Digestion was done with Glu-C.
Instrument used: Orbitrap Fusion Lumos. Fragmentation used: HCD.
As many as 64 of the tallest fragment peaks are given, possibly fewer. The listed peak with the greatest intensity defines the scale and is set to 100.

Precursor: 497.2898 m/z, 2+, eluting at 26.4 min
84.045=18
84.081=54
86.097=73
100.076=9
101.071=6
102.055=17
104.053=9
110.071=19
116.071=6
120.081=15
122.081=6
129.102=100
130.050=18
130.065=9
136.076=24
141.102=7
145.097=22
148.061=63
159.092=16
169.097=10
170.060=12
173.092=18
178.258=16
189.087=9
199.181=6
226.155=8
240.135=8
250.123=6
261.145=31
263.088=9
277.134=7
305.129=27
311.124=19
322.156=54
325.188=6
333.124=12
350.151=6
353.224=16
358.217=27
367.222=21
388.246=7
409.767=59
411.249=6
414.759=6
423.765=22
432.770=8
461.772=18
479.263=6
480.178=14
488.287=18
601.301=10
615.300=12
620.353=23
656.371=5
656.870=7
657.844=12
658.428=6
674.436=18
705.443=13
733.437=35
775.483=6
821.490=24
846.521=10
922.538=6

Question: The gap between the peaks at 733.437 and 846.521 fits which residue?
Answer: Subtraction gives 113.084, which matches the residue mass of leucine or isoleucine (L/I) (113.084).

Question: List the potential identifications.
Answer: ATYRKLLE (99%)

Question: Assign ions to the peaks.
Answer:
- imm(E-H2O), 84.045
- imm(K-NH3), 84.081
- imm(L/I), 86.097
- imm(E), 102.055
- y1-H2O, 130.050
- imm(Y), 136.076
- a2, 145.097
- y1, 148.061
- b2, 173.092
- y2, 261.145
- b6-H2O^2, 358.217
- b6^2, 367.222
- y6^2, 411.249
- b7-H2O^2, 414.759
- b7^2, 423.765
- y7^2, 461.772
- precursor-H2O^2, 488.287
- b5, 620.353
- y5, 658.428
- a6, 705.443
- b6, 733.437
- y6, 821.490
- b7, 846.521
- y7, 922.538

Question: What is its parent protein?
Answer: Keratin, type II cytoskeletal 73 (KRT73, Q86Y46), residues 432 to 439 (not unique: other genes encoding it, 19).

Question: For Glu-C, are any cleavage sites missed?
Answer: None were missed.

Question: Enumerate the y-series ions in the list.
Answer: y1, y2, y5, y6 and y7.

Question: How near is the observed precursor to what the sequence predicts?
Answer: The calculated m/z equals 497.2900; accordingly, the error equals -0.4 ppm.